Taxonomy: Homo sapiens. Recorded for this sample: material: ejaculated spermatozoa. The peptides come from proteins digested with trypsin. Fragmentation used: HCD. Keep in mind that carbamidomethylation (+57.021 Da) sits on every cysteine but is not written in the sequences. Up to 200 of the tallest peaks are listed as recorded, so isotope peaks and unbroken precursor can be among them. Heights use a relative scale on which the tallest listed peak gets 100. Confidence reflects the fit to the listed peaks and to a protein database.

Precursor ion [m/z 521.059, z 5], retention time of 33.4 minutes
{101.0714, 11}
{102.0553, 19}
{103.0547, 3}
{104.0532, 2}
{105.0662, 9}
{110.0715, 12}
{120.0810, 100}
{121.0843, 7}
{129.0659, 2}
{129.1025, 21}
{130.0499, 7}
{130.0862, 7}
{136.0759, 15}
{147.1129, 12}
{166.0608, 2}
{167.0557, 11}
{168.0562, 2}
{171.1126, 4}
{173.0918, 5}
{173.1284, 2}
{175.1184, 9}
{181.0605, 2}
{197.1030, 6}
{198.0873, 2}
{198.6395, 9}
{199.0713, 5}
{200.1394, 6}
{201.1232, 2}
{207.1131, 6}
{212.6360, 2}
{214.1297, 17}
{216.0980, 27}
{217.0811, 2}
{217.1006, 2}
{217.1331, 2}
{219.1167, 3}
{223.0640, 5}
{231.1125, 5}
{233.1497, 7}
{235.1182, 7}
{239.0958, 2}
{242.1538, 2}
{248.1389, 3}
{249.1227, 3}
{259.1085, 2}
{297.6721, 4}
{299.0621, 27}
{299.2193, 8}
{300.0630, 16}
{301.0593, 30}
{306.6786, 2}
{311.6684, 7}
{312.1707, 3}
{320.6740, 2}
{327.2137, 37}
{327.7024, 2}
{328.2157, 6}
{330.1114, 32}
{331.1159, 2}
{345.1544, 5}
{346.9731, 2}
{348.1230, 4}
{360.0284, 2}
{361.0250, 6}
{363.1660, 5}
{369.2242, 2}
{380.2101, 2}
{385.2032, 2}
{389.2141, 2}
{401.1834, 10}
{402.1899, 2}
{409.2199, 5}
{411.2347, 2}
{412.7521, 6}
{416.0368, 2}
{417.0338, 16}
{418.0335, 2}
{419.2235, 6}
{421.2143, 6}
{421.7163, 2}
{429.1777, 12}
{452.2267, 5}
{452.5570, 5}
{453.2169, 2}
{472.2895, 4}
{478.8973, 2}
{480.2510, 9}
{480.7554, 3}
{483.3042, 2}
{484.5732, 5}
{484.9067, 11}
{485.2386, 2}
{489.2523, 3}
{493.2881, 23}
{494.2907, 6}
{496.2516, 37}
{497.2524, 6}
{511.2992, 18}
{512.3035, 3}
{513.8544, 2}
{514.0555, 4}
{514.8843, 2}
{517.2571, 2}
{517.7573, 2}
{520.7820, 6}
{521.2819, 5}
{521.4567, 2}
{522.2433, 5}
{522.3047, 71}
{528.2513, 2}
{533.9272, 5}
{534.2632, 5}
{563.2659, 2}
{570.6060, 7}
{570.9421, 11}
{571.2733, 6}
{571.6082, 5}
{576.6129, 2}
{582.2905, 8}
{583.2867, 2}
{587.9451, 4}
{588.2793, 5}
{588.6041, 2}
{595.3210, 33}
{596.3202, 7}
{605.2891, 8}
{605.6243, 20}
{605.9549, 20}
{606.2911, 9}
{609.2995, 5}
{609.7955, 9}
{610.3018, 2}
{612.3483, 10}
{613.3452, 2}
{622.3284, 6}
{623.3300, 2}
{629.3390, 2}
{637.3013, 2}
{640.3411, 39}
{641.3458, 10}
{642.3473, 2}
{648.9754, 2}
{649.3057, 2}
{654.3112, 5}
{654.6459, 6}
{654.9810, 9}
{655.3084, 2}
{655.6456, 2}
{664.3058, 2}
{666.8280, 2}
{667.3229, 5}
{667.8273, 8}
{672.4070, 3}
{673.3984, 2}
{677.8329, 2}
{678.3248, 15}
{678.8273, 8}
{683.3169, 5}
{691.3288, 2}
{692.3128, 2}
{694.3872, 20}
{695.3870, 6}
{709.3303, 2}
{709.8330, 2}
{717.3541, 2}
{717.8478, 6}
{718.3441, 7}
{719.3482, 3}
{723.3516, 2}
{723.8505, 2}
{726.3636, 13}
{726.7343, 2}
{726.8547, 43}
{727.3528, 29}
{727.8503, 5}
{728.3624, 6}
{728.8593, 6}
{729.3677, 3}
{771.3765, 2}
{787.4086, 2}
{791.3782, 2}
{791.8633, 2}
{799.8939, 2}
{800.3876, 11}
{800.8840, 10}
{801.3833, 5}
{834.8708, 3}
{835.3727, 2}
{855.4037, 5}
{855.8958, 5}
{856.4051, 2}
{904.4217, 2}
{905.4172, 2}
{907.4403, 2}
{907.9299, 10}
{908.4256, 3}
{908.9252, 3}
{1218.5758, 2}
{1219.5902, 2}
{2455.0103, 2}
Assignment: GRLPSEFSQFPHGQKGQ[Deamidated]HYSGQK - very likely, 85%; or GRLPSEFSQFPHGQ[Deamidated]KGQHYSGQK - long shot, 15%
PTMs: deamidation on Q17
Bonds covered: 15 of 22
Protein: Semenogelin-1 (SEMG1, P04279)
Protein positions: 30-52
Taxon: Homo sapiens
Observed mass: 2600.259 Da
Order taken from the database: G1-R2, G13-Q14, K15-H18, S20-Q22
Peak annotations (top candidate): Q immonium = 101.0714; E immonium = 102.0553; H immonium = 110.0715; F immonium = 120.0810; F immonium isotope = 121.0843; y1-H2O = 129.1025; y1-NH3 = 130.0862; Y immonium = 136.0759; y1 = 147.1129; b2-NH3 = 197.1030; int SQ-H2O = 198.0873; int SE-H2O = 199.0713; b4^2 = 212.6360; b2 = 214.1297; int SQ = 216.0980; int SE = 217.0811; int SQ isotope = 217.1006; int PH = 235.1182; a3 = 299.2193; b6-H2O^2 = 311.6684; b6-H2O^2 isotope = 312.1707; b6^2 = 320.6740; b3 = 327.2137; b3 isotope = 328.2157; int FSQ-H2O = 345.1544; int FSQ = 363.1660; b7-H2O^2 = 385.2032; y4 = 419.2235; int KGQ[Deamidated]H = 452.2267; a5 = 483.3042; y13^3 = 484.9067; y13^3 isotope = 485.2386; b5-H2O = 493.2881; b5-H2O isotope = 494.2907; b5 = 511.2992; b5 isotope = 512.3035; y9^2 = 517.2571; y9^2 isotope = 517.7573; y14^3 = 533.9272; y14^3 isotope = 534.2632; y15^3 = 576.6129; y5 = 582.2905; y16^3 = 605.6243; y16^3 isotope = 605.9549; y16^3 2nd isotope = 606.2911; y11^2 = 609.7955; y11^2 isotope = 610.3018; a6 = 612.3483; b6-H2O = 622.3284; b6-H2O isotope = 623.3300; b6 = 640.3411; b6 isotope = 641.3458; b6 2nd isotope = 642.3473; y12^2 = 678.3248; y12^2 isotope = 678.8273; y13-H2O^2 = 717.8478; y13-NH3^2 = 718.3441; y13^2 = 726.8547; y13^2 isotope = 727.3528; y13^2 2nd isotope = 727.8503; b7 = 787.4086; y14-H2O^2 = 791.3782; y14^2 = 800.3876; y14^2 isotope = 800.8840; y14^2 2nd isotope = 801.3833; y15-H2O^2 = 855.4037; y16^2 = 907.9299; y16^2 isotope = 908.4256; y16^2 2nd isotope = 908.9252; y11 = 1218.5758